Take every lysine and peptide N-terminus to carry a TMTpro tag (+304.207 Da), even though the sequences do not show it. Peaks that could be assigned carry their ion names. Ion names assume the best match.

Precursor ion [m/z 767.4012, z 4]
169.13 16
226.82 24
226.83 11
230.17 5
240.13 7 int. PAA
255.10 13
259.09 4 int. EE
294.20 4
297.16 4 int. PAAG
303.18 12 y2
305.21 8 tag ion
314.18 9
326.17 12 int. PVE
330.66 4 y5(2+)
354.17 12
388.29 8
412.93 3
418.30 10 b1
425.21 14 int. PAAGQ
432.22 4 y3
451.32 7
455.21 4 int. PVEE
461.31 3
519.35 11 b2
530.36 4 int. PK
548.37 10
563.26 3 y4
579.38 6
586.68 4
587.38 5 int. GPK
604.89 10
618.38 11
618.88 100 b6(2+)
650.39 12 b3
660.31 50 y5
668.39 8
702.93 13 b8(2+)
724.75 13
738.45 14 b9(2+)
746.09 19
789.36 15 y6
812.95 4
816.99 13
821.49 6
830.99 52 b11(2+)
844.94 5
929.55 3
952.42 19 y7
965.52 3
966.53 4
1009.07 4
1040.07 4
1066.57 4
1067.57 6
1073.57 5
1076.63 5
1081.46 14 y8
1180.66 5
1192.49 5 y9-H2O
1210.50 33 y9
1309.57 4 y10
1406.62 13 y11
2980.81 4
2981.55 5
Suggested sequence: LTMGPKPAAGQPVEEYEPMEQR
Chance of being right: 99%
PTMs: only the fixed ones
Chemical formula: C122[13C]14H218N30[15N]4O41S2
Precursor mass error: -1.8 ppm
Share of listed intensity explained: 62%
Cleavages seen: 16 of 21
Protein: Cell wall-binding protein associated metalloendopeptidase (Bd0398, Q6MQR2)
Position in protein: 112-133
Organism: Bdellovibrio bacteriovorus

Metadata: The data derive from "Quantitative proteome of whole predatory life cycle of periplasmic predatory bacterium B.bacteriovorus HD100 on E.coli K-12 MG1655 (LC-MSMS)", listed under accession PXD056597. The sample material stems from Bdellovibrio bacteriovorus HD100. The sample: strain: HD100 and K-12 MG1655; material: cell pellet; genotype: wild type; medium: Ca/HEPES buffer. Protease used: trypsin. The peptides were measured on Orbitrap Fusion Lumos.